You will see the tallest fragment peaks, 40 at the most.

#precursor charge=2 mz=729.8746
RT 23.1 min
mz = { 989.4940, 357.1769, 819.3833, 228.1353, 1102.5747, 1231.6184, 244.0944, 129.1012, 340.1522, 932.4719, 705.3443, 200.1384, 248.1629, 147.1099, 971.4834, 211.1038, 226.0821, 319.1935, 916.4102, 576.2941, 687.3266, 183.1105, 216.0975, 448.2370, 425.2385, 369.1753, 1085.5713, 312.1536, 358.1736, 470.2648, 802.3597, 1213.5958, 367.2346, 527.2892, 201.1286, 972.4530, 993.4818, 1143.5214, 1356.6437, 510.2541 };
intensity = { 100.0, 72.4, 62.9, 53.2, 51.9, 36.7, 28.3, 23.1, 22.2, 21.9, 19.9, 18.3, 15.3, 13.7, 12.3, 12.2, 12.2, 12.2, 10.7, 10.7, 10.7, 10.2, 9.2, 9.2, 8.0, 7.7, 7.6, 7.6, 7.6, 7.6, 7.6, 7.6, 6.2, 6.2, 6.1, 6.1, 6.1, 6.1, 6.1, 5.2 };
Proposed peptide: INELGLNEQEATK
Est. probability: 0.99
Could also be: none
PTMs: none; Calculated monoisotopic mass: 1457.7362 Da; Intensity explained: 88%; Bond coverage: 11 of 12; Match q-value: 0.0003; Observed mass: 1457.735 Da; Residues the ladder does not order: I1-N2
Assigned peaks:
147.1099  y1
248.1629  y2
319.1935  y3
448.2370  y4
576.2941  y5
705.3443  y6
819.3833  y7
932.4719  y8
989.4940  y9
1102.5747  y10
1231.6184  y11
228.1353  b2
357.1769  b3
470.2648  b4
527.2892  b5
129.1012  y1-H2O
687.3266  y6-H2O
802.3597  y7-NH3
971.4834  y9-H2O
972.4530  y9-NH3
1213.5958  y11-H2O
211.1038  b2-NH3
340.1522  b3-NH3
510.2541  b5-NH3
200.1384  a2
216.0975  internal-NE-CO
226.0821  internal-NE-H2O
244.0944  internal-NE

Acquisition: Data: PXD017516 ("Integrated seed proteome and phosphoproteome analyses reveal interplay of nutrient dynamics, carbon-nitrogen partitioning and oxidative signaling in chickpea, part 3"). Sample from Cicer arietinum. Enzymatic digestion was performed using trypsin. The instrument used was TripleTOF 6600.